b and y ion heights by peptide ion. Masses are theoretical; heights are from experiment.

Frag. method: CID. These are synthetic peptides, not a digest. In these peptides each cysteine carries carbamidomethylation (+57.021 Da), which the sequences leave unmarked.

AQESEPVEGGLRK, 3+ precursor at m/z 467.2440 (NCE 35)
200.103 10 b_2
329.146 2 b_3
428.256 3 y_8^2
492.777 1 y_9^2
536.293 19 y_10^2
600.815 100 y_11^2

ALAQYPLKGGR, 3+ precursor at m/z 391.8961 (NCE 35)
185.128 8 b_2
459.761 3 y_8^2
495.280 100 y_9^2
551.822 2 y_10^2

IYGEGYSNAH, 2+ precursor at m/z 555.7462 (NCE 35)
277.155 22 b_2
334.176 5 b_3
341.157 2 y_3
417.672 3 y_8^2
428.189 13 y_4
463.219 12 b_4
499.204 15 y_9^2
520.240 5 b_5
591.252 7 y_5
648.274 37 y_6
683.304 6 b_6
777.316 8 y_7
834.338 100 y_8
997.401 9 y_9

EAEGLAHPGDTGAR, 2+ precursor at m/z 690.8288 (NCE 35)
387.151 1 b_4
404.225 37 y_4
405.696 8 y_8^2
441.215 2 y_9^2
497.757 2 y_10^2
500.235 2 b_5
519.252 2 y_5
526.268 12 y_11^2
568.254 2 b_12^2
571.272 5 b_6
576.274 3 y_6
590.789 8 y_12^2
626.307 5 y_13^2
673.326 100 y_7
708.331 32 b_7
810.385 38 y_8
881.422 27 y_9
977.432 24 b_10
994.506 2 y_10
1051.528 3 y_11

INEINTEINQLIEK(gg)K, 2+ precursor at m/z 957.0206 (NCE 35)
357.177 40 b_3
389.251 35 y_2
470.261 15 b_4
518.293 55 y_3
550.327 2 y_8^2
584.304 8 b_5
614.848 2 y_9^2
631.377 40 y_4
665.372 6 y_10^2
685.352 7 b_6
722.394 11 y_11^2
744.461 34 y_5
778.936 39 y_12^2
814.394 19 b_7
843.457 37 y_13^2
872.520 21 y_6
883.968 8 b_14^2
900.479 35 y_14^2
927.478 12 b_8
986.563 100 y_7
1041.521 5 b_9
1099.647 88 y_8
1169.580 13 b_10
1228.690 61 y_9
1282.664 19 b_11
1329.737 57 y_10
1395.748 18 b_12
1443.780 99 y_11
1524.790 11 b_13
1556.864 15 y_12
1685.907 3 y_13
1766.928 7 b_14

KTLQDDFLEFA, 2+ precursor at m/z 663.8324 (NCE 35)
237.123 23 y_2
343.234 2 b_3
366.166 4 y_3
471.293 4 b_4
479.250 3 y_4
481.253 1 b_8^2
545.774 16 b_9^2
586.320 3 b_5
619.309 100 b_10^2
626.318 2 y_5
701.346 3 b_6
848.415 9 b_7
856.372 2 y_7
961.499 25 b_8
984.431 2 y_8
1090.542 93 b_9

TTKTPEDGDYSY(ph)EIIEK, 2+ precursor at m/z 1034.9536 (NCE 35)
331.198 6 b_3
389.239 7 y_3
432.245 31 b_4
473.212 1 b_9^2
502.324 5 y_4
529.298 2 b_5
554.743 2 b_10^2
562.749 2 y_8^2
631.366 4 y_5
648.773 1 y_10^2
658.341 7 b_6
706.287 2 y_11^2
719.774 2 b_12^2
770.808 4 y_12^2
773.368 51 b_7
784.295 3 b_13^2
819.335 17 y_13^2
830.389 6 b_8
840.837 3 b_14^2
869.858 18 y_14^2
874.396 6 y_6
933.906 40 y_15^2
945.416 22 b_9
961.428 14 y_7
984.430 6 y_16^2
1108.479 6 b_10
1124.491 33 y_8
1195.511 1 b_11
1239.518 10 y_9
1296.540 100 y_10
1411.567 18 y_11
1438.541 2 b_12
1540.609 4 y_12
1567.584 4 b_13
1637.662 94 y_13
1680.668 9 b_14
1738.709 20 y_14
1793.752 9 b_15
1922.794 2 b_16

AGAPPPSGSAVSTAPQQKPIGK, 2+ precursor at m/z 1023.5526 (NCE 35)
414.271 5 y_4
542.366 1 y_5
793.384 1 b_10
826.952 3 y_17^2
875.478 8 y_18^2
892.452 4 b_11
895.536 15 y_8
924.005 100 y_19^2
950.500 1 b_21^2
959.523 8 y_20^2
966.573 4 y_9
979.484 3 b_12
1067.621 2 y_10
1080.532 2 b_13
1151.569 6 b_14
1154.653 8 y_11
1253.721 2 y_12
1324.758 2 y_13
1411.790 1 y_14
1468.812 2 y_15
1632.834 3 b_18
1652.897 2 y_17
1749.949 3 y_18

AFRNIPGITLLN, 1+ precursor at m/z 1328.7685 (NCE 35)
375.214 2 b_3
489.257 11 b_4
602.341 13 b_5
727.435 22 y_7
756.415 4 b_7
840.519 2 y_8
869.499 6 b_8
970.547 4 b_9
1083.631 16 b_10
1110.663 10 y_10
1196.715 100 b_11
1257.731 3 y_11